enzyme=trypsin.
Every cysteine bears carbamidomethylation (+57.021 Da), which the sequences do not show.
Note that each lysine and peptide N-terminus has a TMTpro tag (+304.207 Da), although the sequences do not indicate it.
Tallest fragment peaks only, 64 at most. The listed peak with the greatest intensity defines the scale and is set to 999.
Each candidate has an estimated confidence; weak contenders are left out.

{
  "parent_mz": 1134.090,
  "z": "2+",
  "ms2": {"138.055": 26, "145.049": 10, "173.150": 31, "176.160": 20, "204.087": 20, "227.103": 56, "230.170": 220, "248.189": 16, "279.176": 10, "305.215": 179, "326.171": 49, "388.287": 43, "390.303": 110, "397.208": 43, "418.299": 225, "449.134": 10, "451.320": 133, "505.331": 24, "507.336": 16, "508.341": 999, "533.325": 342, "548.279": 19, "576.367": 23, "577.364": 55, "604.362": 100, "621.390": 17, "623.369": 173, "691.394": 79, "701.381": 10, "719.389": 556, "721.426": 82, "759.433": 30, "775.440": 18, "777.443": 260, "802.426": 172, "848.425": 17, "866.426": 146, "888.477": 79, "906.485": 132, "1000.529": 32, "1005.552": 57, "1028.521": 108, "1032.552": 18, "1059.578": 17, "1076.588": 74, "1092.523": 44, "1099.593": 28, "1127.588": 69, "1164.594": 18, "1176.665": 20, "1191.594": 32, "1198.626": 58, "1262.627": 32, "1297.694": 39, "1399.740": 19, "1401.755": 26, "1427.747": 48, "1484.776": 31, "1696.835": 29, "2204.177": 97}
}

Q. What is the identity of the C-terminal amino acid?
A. Lysine, K.

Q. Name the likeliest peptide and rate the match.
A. LDADM(ox)PEVAVEGPN(deam)GK
Probability correct: 99%

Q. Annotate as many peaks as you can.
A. {"227.103": "internal PE", "305.215": "tag ion", "326.171": "internal PEV", "390.303": "a1", "397.208": "internal PEVA", "418.299": "b1", "449.134": "internal DADM(ox)", "451.320": "y1", "505.331": "a2", "508.341": "y2", "533.325": "b2", "576.367": "a3", "604.362": "b3", "623.369": "y3", "691.394": "a4", "701.381": "y11^2+", "719.389": "b4", "777.443": "y5", "802.426": "b5-CH4SO", "866.426": "b5", "888.477": "y6-H2O", "906.485": "y6", "1005.552": "y7", "1028.521": "b7-CH4SO", "1076.588": "y8", "1092.523": "b7", "1127.588": "b8-CH4SO", "1191.594": "b8", "1198.626": "b9-CH4SO", "1262.627": "b9", "1297.694": "b10-CH4SO", "1401.755": "y11"}

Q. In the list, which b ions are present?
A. b1, b2, b3, b4, b5, b7, b8 and b9.